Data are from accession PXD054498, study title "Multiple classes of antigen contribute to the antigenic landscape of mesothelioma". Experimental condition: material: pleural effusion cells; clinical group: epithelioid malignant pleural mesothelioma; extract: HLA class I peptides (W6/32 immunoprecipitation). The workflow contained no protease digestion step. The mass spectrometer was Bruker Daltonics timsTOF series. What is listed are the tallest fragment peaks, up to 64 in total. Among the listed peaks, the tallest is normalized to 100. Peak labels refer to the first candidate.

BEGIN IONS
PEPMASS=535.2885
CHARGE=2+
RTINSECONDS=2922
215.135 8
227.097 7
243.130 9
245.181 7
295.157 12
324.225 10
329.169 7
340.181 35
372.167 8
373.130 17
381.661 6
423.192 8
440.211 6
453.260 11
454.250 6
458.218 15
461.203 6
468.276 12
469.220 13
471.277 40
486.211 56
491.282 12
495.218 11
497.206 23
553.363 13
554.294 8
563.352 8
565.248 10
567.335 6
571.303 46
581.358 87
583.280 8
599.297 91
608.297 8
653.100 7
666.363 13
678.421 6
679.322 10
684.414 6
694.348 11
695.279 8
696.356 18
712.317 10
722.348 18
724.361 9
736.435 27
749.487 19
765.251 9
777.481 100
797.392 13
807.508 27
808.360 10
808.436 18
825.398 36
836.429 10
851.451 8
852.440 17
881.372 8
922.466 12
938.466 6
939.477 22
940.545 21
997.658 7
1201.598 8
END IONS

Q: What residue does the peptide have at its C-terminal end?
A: L/I, leucine or isoleucine.

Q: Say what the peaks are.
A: a2 215.135 | b2 243.130 | y2 245.181 | internal-IPE 340.181 | b3 372.167 | internal-EEN 373.130 | y4-H2O 453.260 | a4 458.218 | y4 471.277 | b4 486.211 | a5 571.303 | b5 599.297 | b6-NH3 679.322 | b6 696.356 | a7 797.392 | b7-NH3 808.360 | b7 825.398 | b8 938.466 | y8-NH3 939.477

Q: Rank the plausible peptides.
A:
#1 IEENIPELL | 99%

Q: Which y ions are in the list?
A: y2 and y4.

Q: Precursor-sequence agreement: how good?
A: The calculated value is m/z 535.2924, and the resulting error is -7.3 ppm.